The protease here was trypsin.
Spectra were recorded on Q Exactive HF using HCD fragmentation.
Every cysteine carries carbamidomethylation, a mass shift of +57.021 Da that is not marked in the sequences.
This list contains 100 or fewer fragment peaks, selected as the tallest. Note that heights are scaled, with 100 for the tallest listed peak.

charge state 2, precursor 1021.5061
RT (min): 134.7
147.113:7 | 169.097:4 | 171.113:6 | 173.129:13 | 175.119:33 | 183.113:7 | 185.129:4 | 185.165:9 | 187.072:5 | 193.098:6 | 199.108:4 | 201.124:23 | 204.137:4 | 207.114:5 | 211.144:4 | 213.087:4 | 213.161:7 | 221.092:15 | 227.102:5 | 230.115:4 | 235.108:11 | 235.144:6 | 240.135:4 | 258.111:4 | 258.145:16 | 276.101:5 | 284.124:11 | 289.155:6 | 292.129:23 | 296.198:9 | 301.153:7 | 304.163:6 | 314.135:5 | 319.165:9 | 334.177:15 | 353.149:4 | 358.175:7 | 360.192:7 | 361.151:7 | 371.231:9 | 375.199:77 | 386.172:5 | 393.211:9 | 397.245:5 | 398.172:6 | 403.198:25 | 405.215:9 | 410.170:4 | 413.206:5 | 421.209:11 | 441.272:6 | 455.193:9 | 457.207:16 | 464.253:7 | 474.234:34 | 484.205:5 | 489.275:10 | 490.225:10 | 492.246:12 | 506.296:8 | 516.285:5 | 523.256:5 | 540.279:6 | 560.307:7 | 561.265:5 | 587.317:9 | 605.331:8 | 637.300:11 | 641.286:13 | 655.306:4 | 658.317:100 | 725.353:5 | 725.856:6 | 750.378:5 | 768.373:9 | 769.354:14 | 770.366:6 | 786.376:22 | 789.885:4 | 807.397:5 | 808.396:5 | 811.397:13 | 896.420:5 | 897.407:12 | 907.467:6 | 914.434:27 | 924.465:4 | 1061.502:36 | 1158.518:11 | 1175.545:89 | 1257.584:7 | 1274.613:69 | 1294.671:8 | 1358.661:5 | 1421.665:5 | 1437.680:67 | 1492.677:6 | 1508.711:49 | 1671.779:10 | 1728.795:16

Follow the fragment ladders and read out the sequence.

The uncharged mass of the precursor at m/z 1021.5061 (2+) is 2040.998 Da.

y ions, from the C-terminus, starting at water plus a proton (19.018):
y1 175.119: +156.101 = R
y2 304.163: +129.044 = E
y3 375.199: +71.036 = A
y4 490.225: +115.026 = D
y5 561.265: +71.040 = A
y6 658.317: +97.052 = P
y7 786.376: +128.059 = Q
y8 914.434: +128.058 = Q
y9 1061.502: +147.068 = F
y10 1175.545: +114.043 = N
y11 1274.613: +99.068 = V
y12 1437.680: +163.067 = Y
y13 1508.711: +71.031 = A
y14 1671.779: +163.068 = Y
y15 1728.795: +57.016 = G
Delta mass, final y ion to intact peptide (MH+): 313.21 = a stretch of undetermined residues

b ladder from the N-terminus, baseline proton = 1.007:
b2 201.124: +200.117 = maybe L/I + S, or T + V; order not shown
b4 371.231: +170.107 = maybe A + V, or G + L/I; order not shown
b6 605.331: +234.100 = maybe A + Y, or F + S, or H + P; order not shown

Joining the ladders at b 201.124 and y 1728.795: 113.09 = L/I

So far the sequence reads <gap 200.117>LGYAYVNFQQPADAER, with masses in place of the unread parts. L = Leu or Ile.

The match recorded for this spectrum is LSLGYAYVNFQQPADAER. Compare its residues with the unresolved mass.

LS accounts for the 200.117 gap (calc. 200.116).
Whole peptide: calculated 2040.991 Da, measured 2040.998.

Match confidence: secure, 99%
Ion assignments: 658.317: y6; 1175.545: y10; 375.199: y3; 1274.613: y11; 1437.680: y12; 1508.711: y13; 1061.502: y9; 175.119: y1; 914.434: y8; 292.129: internal GYA; 201.124: b2; 786.376: y7; 258.145: internal SLG; 1728.795: y15; 334.177: internal LGY; 221.092: internal GY; 769.354: y7-NH3; 641.286: y6-NH3; 173.129: a2; 897.407: y8-NH3; 1158.518: y10-NH3; 235.108: internal YA; 421.209: internal SLGY; 284.124: internal PAD; 1671.779: y14; 490.225: y4; 405.215: internal LGYA; 587.317: b6-H2O; 296.198: b3-H2O; 371.231: b4; 455.193: internal GYAY; 605.331: b6; 1257.584: y11-NH3; 358.175: y3-NH3; 183.113: b2-H2O; 193.098: internal GY-CO; 304.163: y2; 398.172: internal YAY; 171.113: internal LG; 750.378: b7-H2O; 187.072: internal AD; 896.420: y8-H2O; 207.114: internal YA-CO; 516.285: b5-H2O; 561.265: y5; 484.205: internal PADAE; 169.097: internal PA; 240.135: internal SLG-H2O; 258.111: internal ADA